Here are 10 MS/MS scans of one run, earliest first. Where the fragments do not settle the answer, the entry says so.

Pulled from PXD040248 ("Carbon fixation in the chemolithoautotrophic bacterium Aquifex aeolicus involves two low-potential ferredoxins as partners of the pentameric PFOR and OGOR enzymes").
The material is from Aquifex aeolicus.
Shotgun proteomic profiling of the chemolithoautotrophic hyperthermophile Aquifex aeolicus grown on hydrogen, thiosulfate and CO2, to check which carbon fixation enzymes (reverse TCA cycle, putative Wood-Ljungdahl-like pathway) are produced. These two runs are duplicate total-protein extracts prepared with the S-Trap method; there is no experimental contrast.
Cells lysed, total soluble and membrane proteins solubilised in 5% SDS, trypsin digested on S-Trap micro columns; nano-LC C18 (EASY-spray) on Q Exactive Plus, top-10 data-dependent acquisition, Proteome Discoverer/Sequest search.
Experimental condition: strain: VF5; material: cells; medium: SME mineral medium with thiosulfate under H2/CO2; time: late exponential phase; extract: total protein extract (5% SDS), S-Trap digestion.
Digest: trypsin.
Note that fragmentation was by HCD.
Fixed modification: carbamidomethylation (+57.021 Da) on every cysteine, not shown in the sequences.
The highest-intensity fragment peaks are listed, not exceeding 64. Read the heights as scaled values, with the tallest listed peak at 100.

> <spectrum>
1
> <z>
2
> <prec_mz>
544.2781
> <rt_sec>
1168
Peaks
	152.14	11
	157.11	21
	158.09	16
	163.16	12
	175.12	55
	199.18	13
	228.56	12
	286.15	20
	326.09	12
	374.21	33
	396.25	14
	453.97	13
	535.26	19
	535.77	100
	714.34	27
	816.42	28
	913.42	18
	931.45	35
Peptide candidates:
  RDEAIEAGAR	fair, 80%
Fragment ions:
157.11	y1-H2O
158.09	y1-NH3
175.12	y1
286.15	y3-NH3
374.21	y4
535.77	p-NH3++
714.34	b6
816.42	y8
913.42	b9
931.45	y9

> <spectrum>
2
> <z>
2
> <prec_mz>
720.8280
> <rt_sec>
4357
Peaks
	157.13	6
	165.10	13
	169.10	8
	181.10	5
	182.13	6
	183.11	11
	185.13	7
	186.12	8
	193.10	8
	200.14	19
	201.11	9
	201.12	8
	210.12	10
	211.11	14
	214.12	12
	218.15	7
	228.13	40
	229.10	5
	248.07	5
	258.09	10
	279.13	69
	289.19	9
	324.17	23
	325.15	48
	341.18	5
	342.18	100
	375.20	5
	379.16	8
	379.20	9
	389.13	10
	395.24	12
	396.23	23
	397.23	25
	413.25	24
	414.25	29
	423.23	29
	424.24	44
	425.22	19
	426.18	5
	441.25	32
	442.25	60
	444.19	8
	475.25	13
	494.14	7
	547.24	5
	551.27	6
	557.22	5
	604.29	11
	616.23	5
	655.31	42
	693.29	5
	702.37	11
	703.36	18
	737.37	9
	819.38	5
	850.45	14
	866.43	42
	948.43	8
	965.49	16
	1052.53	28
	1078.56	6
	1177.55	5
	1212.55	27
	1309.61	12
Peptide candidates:
  MPCSVYVEGEAAK	firm, 99%
Error: -0.7 ppm; From protein: Malate dehydrogenase 2 (mdh2, O67581); Position in protein: 265-277; Order not shown by the fragments: G9-E10, A12-K13
Fragment ions:
200.14	y2-H2O
201.11	a2
201.12	y2-NH3
218.15	y2
229.10	b2
289.19	y3
389.13	b3
444.19	int(PCSV)
475.25	y5
557.22	b5-H2O
604.29	y6
655.31	y12++
703.36	y7
866.43	y8
965.49	y9
1052.53	y10
1212.55	y11
1309.61	y12

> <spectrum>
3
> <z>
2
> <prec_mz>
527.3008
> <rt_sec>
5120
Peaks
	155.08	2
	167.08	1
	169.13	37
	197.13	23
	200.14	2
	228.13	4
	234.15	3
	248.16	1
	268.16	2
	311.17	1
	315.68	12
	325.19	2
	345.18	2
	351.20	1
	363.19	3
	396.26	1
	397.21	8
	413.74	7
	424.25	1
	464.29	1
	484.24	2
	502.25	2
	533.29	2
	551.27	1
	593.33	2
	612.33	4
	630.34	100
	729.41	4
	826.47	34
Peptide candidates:
  GGIPVPGIESK	firm, 99%
Error: +0.4 ppm; From protein: Hydrogenase small subunit (mbhS1, O66894); Position in protein: 310-320; Order not shown by the fragments: G1-I3, G7-I8, S10-K11
Fragment ions:
155.08	int(PG)
169.13	int(PV-CO)
197.13	int(PV)
200.14	a3
228.13	b3
234.15	y2
268.16	int(GIP)
315.68	y6++
325.19	b4
345.18	y3-H2O
351.20	int(PVPG)
363.19	y3
396.26	a5
397.21	int(PGIE)
413.74	y8++
424.25	b5
464.29	int(PVPGI)
484.24	int(PGIES)
533.29	y5
593.33	int(PVPGIE)
612.33	y6-H2O
630.34	y6
729.41	y7
826.47	y8

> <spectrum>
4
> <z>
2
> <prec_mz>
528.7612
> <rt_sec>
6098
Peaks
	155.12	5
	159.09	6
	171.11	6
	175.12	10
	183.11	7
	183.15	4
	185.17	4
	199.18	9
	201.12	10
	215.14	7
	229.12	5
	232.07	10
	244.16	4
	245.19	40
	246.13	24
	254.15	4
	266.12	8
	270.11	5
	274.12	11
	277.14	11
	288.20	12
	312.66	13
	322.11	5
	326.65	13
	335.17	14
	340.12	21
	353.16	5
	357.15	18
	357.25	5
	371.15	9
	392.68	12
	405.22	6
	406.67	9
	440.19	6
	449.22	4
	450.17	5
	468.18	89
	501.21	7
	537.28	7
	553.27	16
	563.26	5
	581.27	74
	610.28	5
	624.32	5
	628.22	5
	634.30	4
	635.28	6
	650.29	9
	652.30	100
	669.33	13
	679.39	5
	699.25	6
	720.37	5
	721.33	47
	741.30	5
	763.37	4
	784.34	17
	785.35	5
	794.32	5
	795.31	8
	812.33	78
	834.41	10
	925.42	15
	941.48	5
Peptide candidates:
  DSHQIACLI	firm, 99%
Error: +0.8 ppm; From protein: Glutamate synthase [NADPH] large chain (gltB, O67512); Position in protein: 673-681; Order not shown by the fragments: S2-H3
Fragment ions:
232.07	int(AC)
245.19	y2
246.13	int(CL-CO)
266.12	int(HQ)
274.12	int(CL)
322.11	b3-H2O
326.65	b6++
340.12	b3
353.16	int(SHQ)
405.22	y3
406.67	b7++
440.19	a4
450.17	b4-H2O
468.18	b4
553.27	a5
563.26	b5-H2O
581.27	b5
634.30	b6-H2O
635.28	b6-NH3
652.30	b6
784.34	a7
794.32	b7-H2O
795.31	b7-NH3
812.33	b7
925.42	b8
941.48	y8

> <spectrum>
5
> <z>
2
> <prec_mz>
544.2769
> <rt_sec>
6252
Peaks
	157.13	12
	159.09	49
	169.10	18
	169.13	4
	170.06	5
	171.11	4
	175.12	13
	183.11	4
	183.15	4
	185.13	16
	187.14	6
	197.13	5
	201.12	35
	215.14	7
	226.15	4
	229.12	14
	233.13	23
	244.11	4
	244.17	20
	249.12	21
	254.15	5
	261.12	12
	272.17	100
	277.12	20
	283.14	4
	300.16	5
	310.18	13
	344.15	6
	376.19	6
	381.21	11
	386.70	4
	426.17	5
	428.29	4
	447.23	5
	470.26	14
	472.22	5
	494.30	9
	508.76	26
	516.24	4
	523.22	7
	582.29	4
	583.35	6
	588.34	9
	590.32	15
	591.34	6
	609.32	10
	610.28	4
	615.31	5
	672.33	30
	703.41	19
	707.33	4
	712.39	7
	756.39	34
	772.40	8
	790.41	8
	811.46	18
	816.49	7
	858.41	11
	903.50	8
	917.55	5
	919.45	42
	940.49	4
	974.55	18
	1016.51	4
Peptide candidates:
  APYFDIAYK	firm, 99%
Error: +0.6 ppm; From protein: Nicotinate phosphoribosyltransferase (aq_1056, O67155); Position in protein: 315-323; Order not shown by the fragments: Y8-K9
Fragment ions:
169.10	b2
300.16	int(DIA)
310.18	y2
376.19	int(FDI)
381.21	y3
426.17	int(YFD)
447.23	int(FDIA)
494.30	y4
508.76	y8++
609.32	y5
707.33	b6
756.39	y6
919.45	y7
1016.51	y8

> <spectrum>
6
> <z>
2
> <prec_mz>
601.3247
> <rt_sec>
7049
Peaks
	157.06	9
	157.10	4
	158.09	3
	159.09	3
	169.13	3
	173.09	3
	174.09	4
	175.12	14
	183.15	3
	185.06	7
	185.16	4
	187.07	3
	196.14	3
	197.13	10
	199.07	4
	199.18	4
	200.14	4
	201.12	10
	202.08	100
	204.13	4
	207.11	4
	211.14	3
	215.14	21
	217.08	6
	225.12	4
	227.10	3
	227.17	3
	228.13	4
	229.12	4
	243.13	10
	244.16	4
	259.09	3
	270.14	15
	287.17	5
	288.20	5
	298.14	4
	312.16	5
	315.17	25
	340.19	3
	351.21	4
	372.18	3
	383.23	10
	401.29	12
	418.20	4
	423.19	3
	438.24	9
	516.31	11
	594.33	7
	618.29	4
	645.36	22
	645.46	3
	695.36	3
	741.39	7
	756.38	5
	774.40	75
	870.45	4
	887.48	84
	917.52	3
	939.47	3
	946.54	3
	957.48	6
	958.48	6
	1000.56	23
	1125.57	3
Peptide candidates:
  SNILEEDILR	firm, 99%
Error: -0.1 ppm; From protein: Glycerol-3-phosphate cytidyltransferase (tagD2, O67380); Position in protein: 134-143; Order not shown by the fragments: S1-N2
Fragment ions:
158.09	y1-NH3
174.09	a2
175.12	y1
185.06	b2-NH3
199.18	int(IL-CO)
200.14	int(NI-CO)
201.12	int(DI-CO)
202.08	b2
215.14	int(LE-CO)
225.12	int(LE-H2O)
227.17	int(IL)
228.13	int(NI)
229.12	int(DI)
243.13	int(LE)
259.09	int(EE)
287.17	a3
288.20	y2
298.14	b3-NH3
315.17	b3
372.18	int(LEE)
401.29	y3
516.31	y4
645.36	y5
756.38	y6-H2O
774.40	y6
870.45	y7-NH3
887.48	y7
1000.56	y8

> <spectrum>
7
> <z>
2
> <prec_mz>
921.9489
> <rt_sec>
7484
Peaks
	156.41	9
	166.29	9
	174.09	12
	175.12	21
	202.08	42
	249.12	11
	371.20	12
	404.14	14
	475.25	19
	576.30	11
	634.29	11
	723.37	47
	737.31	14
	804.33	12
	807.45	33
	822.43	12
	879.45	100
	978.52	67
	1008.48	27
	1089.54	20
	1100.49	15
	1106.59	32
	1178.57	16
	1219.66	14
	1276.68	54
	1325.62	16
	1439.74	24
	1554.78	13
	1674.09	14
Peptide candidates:
  NSSDYGLQVGVFTNDVK	firm, 99%
Error: +2.0 ppm; From protein: Aldehyde dehydrogenase (aldH1, O66573); Position in protein: 400-416; Order not shown by the fragments: N1-S2, N14-K17
Fragment ions:
174.09	a2
202.08	b2
249.12	int(FT)
404.14	b4
475.25	y4
576.30	y5
723.37	y6
737.31	b7
822.43	y7
879.45	y8
978.52	y9
1089.54	y10-NH3
1106.59	y10
1219.66	y11
1276.68	y12
1439.74	y13
1554.78	y14

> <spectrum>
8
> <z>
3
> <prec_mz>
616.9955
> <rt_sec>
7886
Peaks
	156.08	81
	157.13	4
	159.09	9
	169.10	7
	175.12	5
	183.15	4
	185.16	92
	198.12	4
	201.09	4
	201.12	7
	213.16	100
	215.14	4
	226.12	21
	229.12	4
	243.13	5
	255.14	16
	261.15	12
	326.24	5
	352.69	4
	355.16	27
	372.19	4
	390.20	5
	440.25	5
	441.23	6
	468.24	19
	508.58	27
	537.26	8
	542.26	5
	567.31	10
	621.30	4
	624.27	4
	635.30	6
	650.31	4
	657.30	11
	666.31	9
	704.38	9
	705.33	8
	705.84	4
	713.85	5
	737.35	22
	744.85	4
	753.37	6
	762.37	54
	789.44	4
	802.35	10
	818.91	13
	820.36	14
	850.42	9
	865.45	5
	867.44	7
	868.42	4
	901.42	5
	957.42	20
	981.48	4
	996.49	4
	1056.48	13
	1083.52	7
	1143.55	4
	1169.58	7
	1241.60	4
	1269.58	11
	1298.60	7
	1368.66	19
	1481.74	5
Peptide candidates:
  IVIPQEIVHYSEWVH	firm, 99%
Error: +4.1 ppm; From protein: Heterodisulfide reductase subunit B (aq_392, O66713); Position in protein: 189-203; Order not shown by the fragments: I1-V2, S11-E12
Fragment ions:
156.08	y1
159.09	imm. W
185.16	a2
198.12	int(PQ-CO)
213.16	b2
215.14	int(EI-CO)
226.12	int(PQ)
243.13	int(EI)
255.14	y2
326.24	b3
355.16	int(PQE)
441.23	y3
468.24	int(IPQE)
508.58	y12+++
567.31	int(PQEIV)
657.30	y5
704.38	int(PQEIVH)
705.33	y11-NH3++
713.85	y11++
753.37	y12-H2O++
762.37	y12++
802.35	y6-H2O
818.91	y13++
820.36	y6
957.42	y7
1056.48	y8
1169.58	y9
1298.60	y10

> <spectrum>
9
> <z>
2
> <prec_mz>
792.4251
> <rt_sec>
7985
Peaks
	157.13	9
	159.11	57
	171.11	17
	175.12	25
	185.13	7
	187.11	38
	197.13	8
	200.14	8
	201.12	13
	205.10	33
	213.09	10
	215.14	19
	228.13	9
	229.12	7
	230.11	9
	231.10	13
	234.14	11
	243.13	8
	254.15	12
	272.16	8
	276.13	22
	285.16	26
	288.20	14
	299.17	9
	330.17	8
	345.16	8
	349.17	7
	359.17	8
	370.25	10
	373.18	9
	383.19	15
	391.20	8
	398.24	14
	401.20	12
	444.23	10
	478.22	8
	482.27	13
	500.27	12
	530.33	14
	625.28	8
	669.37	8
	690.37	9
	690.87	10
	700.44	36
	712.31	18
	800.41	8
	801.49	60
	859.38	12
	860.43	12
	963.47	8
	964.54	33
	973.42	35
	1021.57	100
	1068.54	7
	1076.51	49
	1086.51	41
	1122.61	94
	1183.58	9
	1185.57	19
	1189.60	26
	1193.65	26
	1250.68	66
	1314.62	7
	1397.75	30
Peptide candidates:
  SVFGATGYTGIELLR	firm, 99%
Error: +0.1 ppm; From protein: N-acetyl-gamma-glutamyl-phosphate reductase (argC, O67724); Position in protein: 8-22; Order not shown by the fragments: S1-V2, G10-I11, E12-L13
Fragment ions:
159.11	a2
171.11	int(GI)
175.12	y1
187.11	b2
205.10	int(FG)
215.14	int(IE-CO)
230.11	int(GAT)
243.13	int(IE)
254.15	int(TGI-H2O)
272.16	int(TGI)
276.13	int(FGA)
288.20	y2
373.18	b4-H2O
391.20	b4
401.20	int(TGIE)
444.23	b5-H2O
530.33	y4
690.37	y13-H2O++
690.87	y13-H2O++ isotope
700.44	y6
801.49	y7
964.54	y8
1021.57	y9
1122.61	y10
1193.65	y11
1250.68	y12
1397.75	y13

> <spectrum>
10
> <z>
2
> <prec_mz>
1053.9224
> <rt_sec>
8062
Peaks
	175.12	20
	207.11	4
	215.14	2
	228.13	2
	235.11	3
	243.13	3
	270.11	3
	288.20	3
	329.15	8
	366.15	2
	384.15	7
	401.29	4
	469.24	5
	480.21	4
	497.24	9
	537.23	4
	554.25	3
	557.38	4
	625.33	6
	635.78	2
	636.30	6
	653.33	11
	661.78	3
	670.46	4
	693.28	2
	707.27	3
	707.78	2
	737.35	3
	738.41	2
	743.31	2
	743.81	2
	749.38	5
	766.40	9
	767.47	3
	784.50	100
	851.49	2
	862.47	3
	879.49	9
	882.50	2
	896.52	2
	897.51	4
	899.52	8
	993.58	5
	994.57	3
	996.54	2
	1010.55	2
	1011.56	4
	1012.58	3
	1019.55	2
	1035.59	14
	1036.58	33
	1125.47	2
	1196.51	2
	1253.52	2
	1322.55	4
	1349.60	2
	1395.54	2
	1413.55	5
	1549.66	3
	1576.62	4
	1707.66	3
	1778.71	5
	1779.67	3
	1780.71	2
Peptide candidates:
  ELVEEHPMCAGCYMAYF	good, 90%
Error: -2.5 ppm; From protein: Ferredoxin oxidoreductase beta subunit (forB2, O67230); Position in protein: 43-59; Order not shown by the fragments: E1-L2, V3-H6, P7-C9, Y16-F17
Fragment ions:
215.14	a2
243.13	b2
329.15	y2
707.27	b12++
737.35	b6
1125.47	b9
1196.51	b10
1253.52	b11
1395.54	b12-H2O
1413.55	b12
1576.62	b13
1707.66	b14
1778.71	b15